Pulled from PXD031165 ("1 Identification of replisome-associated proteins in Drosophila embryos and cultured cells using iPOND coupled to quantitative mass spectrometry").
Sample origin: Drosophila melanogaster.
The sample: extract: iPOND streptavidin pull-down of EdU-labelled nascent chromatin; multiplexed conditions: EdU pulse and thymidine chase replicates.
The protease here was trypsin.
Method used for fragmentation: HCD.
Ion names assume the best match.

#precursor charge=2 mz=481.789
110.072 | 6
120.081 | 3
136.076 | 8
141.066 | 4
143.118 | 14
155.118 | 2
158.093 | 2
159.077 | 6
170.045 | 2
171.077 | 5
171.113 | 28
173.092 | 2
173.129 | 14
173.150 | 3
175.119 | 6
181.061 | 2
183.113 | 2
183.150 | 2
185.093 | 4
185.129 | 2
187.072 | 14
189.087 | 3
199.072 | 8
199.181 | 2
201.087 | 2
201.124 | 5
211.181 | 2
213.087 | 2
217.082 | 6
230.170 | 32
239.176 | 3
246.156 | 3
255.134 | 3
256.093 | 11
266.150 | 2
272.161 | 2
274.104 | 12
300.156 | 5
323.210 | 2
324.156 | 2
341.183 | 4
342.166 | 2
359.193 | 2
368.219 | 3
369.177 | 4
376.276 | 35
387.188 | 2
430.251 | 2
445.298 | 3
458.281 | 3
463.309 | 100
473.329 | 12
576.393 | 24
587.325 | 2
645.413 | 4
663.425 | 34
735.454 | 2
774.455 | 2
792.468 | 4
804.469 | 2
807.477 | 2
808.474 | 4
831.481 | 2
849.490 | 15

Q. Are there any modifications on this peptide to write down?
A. Yes, it has a TMT 6/10/11-plex tag on K7.

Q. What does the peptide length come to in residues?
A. 7 residues in total.

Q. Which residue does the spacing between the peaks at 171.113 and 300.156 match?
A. The spacing of 129.043 matches glutamate (E), whose residue mass is 129.043.

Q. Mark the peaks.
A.
- 376.276: y1 +K(+229.16)
- 463.309: y2 +S
- 576.393: y3 +I
- 663.425: y4 +S
- 792.468: y5 +E
- 849.490: y6 +G
- 171.113: b2 +IG
- 300.156: b3 +E
- 387.188: b4 +S
- 445.298: y2-18
- 645.413: y4-18
- 323.210: y4-18(2+)
- 774.455: y5-18
- 831.481: y6-18
- 369.177: b4-18
- 143.118: a2
- 272.161: a3
- 359.193: a4
- 159.077: int. GE-28
- 173.129: int. SI-28
- 183.113: int. SI-18
- 187.072: int. GE
- 189.087: int. ES-28
- 199.072: int. ES-18
- 201.124: int. SI
- 217.082: int. ES
- 256.093: int. GES-18
- 274.104: int. GES
- 230.170: intact tag

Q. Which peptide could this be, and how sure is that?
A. IGESISK(+229.16) (0.95)